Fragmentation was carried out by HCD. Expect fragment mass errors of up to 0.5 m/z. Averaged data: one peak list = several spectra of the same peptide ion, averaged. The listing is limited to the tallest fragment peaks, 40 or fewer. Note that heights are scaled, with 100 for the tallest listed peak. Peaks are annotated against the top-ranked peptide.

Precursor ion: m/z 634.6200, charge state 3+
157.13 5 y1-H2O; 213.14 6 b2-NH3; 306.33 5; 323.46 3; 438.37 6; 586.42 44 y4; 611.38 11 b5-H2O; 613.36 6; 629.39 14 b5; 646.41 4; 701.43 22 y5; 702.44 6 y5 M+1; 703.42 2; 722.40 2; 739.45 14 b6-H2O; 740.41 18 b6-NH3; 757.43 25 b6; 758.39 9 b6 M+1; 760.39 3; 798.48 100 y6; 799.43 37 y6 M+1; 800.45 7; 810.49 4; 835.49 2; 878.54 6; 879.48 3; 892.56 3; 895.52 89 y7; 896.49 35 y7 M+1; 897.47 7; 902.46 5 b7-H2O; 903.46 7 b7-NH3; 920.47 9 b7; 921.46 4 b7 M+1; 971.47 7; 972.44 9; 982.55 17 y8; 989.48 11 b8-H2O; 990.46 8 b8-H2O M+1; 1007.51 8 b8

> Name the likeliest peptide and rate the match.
{"QTHFDQYSPPDFYTR": "99%"}